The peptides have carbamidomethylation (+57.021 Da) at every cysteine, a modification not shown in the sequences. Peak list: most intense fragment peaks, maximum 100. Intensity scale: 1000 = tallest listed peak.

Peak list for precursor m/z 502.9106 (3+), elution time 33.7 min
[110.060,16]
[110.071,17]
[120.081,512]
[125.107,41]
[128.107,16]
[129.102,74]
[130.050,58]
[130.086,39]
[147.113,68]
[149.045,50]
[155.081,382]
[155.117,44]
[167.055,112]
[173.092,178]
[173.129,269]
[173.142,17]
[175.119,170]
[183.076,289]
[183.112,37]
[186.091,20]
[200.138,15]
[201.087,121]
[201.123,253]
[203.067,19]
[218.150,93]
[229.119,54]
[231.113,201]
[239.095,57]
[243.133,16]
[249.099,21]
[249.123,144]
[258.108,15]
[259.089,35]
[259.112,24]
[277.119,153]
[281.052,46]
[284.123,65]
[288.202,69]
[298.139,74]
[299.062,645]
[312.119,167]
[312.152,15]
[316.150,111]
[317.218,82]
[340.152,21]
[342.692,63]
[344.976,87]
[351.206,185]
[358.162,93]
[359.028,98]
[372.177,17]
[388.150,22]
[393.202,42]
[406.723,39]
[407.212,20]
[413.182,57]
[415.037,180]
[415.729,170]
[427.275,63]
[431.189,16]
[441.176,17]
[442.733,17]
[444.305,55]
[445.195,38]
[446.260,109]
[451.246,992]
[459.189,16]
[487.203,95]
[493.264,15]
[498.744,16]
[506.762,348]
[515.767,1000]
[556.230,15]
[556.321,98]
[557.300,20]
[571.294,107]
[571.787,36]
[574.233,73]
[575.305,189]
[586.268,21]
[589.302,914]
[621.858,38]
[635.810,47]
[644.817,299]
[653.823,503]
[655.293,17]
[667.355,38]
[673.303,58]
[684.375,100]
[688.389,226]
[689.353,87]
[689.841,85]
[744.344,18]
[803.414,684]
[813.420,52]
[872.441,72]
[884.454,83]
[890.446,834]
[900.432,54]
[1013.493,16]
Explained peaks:
mz,ion
175.119,y1 +R
288.202,y2 +I
444.305,y3 +R
351.206,y5^2 +QE
415.729,y6^2 +E
451.246,y7^2 +A
515.767,y8^2 +E
589.302,y9^2 +F
393.202,y9^3
653.823,y10^2 +E
201.087,b2 +EA
427.275,y3-NH3
556.321,y4-NH3
684.375,y5-NH3
342.692,y5-NH3^2
813.420,y6-NH3
406.723,y6-H2O^2
407.212,y6-NH3^2
884.454,y7-NH3
442.733,y7-NH3^2
1013.493,y8-NH3
506.762,y8-H2O^2
644.817,y10-H2O^2
183.076,b2-H2O
312.119,b3-H2O
459.189,b4-H2O
173.092,a2
249.123,internal EF-CO
258.108,internal EQ
277.119,internal EF
120.081,imm. F
Candidate peptides:
#1 EAEFEAEQERIR	0.99
Elemental formula: C63H99N19O24; Precursor error: -0.7 ppm; Intensity explained: 51%; Cleavages seen: 9 of 11; Protein: Cilia- and flagella-associated protein 45 (CFAP45, Q9UL16); Position in protein: 351-362; Organism: Homo sapiens; Neutral mass: 1505.710 Da; Residues whose order the peaks leave open: E1-A2, Q8-E9
Likely interfering peptide: LSDLEEVAK (2+, m/z 502.27): y1 147.113, b2 201.123, y2 218.150, b3 316.150, y3 317.218, y4 446.260, y5 575.305, y6 688.389, y7 803.414, y8 890.446

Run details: The sample under study is from Homo sapiens. Proteolytic enzyme: trypsin. The method of fragmentation was HCD.